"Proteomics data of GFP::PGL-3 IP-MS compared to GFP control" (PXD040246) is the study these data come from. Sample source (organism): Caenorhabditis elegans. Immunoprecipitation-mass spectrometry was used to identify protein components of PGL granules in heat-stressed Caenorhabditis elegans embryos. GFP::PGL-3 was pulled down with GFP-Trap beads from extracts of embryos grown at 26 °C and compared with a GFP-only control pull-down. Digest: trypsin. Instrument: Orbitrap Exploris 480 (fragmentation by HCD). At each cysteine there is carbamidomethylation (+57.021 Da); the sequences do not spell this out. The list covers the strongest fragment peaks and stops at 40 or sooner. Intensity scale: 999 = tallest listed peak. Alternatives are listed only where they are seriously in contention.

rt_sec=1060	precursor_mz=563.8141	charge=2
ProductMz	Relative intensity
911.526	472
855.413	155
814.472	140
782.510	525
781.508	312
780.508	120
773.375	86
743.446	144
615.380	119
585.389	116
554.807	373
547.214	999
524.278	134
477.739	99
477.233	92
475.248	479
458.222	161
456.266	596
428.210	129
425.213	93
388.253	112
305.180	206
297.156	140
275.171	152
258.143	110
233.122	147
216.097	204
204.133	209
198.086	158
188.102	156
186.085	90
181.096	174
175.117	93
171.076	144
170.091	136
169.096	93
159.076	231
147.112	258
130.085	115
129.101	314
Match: QSPAQQVIQK
Posterior probability: 0.99
Other possibilities: none
PTMs: none
Formula: C48H83N15O16
Theoretical neutral mass: 1125.6142 Da
Share of listed intensity explained: 42%
Bond coverage: 6 of 9
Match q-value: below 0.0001
Protein: Transcription factor dpl-1 (dpl-1, Q22703)
Residues: 550-559
Protein's organism: Caenorhabditis elegans
Precursor neutral mass: 1125.614 Da
Order not shown by the fragments: Q1-S2, A4-Q5, Q6-V7
Fragment matches: 147.112: y(1), 275.171: y(2), 388.253: y(3), 615.380: y(5), 814.472: y(7), 911.526: y(8), 456.266: y(8)++, 216.097: b(2), 129.101: y(1)-H2O, 130.085: y(1)-NH3, 258.143: y(2)-NH3, 198.086: b(2)-H2O, 188.102: a(2), 554.807: precursor-H2O++, 297.156: int. PAQ, 425.213: int. PAQQ, 524.278: int. PAQQV